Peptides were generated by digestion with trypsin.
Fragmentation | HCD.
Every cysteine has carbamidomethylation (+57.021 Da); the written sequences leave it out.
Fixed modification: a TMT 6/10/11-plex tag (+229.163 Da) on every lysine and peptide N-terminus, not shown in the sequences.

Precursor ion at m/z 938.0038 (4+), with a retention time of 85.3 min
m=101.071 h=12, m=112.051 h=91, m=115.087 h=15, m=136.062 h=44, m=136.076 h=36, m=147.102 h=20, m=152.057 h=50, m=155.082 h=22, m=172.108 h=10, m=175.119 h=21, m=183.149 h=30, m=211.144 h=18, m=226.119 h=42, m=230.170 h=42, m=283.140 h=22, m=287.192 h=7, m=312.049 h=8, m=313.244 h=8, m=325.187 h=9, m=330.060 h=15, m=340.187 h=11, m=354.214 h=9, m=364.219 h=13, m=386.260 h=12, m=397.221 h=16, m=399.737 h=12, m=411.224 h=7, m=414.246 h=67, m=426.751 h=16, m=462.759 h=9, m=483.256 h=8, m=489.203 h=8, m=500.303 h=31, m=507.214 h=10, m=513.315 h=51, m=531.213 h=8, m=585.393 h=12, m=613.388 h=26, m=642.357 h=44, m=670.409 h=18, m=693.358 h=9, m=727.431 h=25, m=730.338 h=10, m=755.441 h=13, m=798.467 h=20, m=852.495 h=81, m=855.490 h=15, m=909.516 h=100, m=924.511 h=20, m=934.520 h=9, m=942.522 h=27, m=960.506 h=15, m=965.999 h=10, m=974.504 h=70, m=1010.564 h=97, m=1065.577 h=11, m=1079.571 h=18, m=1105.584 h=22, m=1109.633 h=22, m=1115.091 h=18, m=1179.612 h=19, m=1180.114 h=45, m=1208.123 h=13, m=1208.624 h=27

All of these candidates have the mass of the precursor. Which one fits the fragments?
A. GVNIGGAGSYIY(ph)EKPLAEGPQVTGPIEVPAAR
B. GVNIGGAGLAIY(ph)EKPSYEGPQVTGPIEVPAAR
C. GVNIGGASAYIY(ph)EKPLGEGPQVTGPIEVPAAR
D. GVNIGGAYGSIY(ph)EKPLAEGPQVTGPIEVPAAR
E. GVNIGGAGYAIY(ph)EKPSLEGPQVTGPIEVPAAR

Answer: A

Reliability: 95%
What each peak is: 101.071 is Q immonium | 136.076 is Y immonium | 155.082 is int GP | 175.119 is y1 | 183.149 is int PL-CO | 211.144 is int PL | 226.119 is int PQ | 230.170 is cleaved tag | 283.140 is int GPQ | 287.192 is b1 | 325.187 is int PQV | 340.187 is int PIE | 386.260 is b2 | 397.221 is y4-NH3 | 411.224 is int PLAE | 414.246 is y4 | 426.751 is y8 2+ | 483.256 is int PQVTG | 500.303 is b3 | 513.315 is y5 | 585.393 is a4 | 613.388 is b4 | 642.357 is y6 | 670.409 is b5 | 727.431 is b6 | 730.338 is int Y(ph)EK | 755.441 is y7 | 798.467 is b7 | 852.495 is y8 | 855.490 is b8 | 909.516 is y9 | 924.511 is b9-H2O | 942.522 is b9 | 965.999 is b14-NH3 2+ | 974.504 is b14 2+ | 1010.564 is y10 | 1079.571 is b16 2+ | 1105.584 is b10 | 1109.633 is y11 | 1115.091 is b17 2+ | 1179.612 is b18 2+ | 1180.114 is b18 2+ isotope | 1208.123 is b19 2+ | 1208.624 is b19 2+ isotope